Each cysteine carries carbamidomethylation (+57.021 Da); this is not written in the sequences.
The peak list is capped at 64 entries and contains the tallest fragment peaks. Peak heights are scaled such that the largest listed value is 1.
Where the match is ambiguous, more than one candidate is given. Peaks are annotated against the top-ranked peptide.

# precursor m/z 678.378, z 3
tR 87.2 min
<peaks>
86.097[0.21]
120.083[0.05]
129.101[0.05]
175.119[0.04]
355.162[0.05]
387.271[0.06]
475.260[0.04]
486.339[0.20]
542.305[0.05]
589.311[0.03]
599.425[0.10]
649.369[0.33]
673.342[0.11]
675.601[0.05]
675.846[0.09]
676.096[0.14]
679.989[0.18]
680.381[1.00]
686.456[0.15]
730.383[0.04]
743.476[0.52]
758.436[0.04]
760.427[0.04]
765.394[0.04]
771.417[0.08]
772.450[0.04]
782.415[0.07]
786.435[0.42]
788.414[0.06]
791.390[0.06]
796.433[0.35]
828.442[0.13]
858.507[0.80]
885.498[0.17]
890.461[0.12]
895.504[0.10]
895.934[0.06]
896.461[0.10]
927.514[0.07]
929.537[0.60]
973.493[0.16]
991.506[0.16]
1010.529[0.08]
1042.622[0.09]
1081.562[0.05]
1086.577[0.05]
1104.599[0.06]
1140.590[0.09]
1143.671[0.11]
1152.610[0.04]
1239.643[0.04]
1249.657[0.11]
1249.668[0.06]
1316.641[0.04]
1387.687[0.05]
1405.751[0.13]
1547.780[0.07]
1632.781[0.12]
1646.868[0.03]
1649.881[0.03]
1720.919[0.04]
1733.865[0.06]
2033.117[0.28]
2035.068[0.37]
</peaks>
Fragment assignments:
- y(1)+ +R, 175.119
- y(3)+ +IV, 387.271
- y(4)+ +V, 486.339
- y(5)+ +L, 599.425
- y(6)+ +S, 686.456
- y(7)+ +G, 743.476
- y(8)+ +D, 858.507
- y(9)+ +A, 929.537
- y(10)+ +L, 1042.622
- y(11)+ +T, 1143.671
- y(17)++, 895.504
- b(7)+, 791.390
- b(8)+ +V, 890.461
- b(9)+ +T, 991.506
- b(10)+ +L, 1104.599
- b(15)+, 1547.780
- b(16)+ +V, 1646.868
- b(9)-H2O+, 973.493
- b(10)-H2O+, 1086.577
- b(15)-H2O++, 765.394
- precursor+, 2033.117
- Imm-L/I, 86.097
- Imm-F, 120.083
Likeliest peptide: DKPTFTTVTLADGSLVIVR, near certain
Formula: C91H153N23O29 | Calculated mass: 2032.1205 Da | Share of listed intensity explained: 44% | Bond coverage: 12 of 18 | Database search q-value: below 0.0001 | Neutral mass: 2032.112 Da
Probable co-eluting peptide: RSVQAMLPAADVFPYTIR/3 at m/z 679.03, with b(5)+ 542.305, y(5)+ 649.369, b(6)+ 673.342, y(6)+ 796.433, y(8)+ 1010.529, y(9)+ 1081.562, y(10)+ 1152.610, b(12)+ 1239.643, y(11)+ 1249.657

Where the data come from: The origin of the sample is Pseudomonas fluorescens. Recorded for this sample: material: cells; medium: BHI broth; time: 24 h growth; extract: whole-cell lysate, tryptic digest. enzyme=trypsin. The measurements were made on TripleTOF 6600.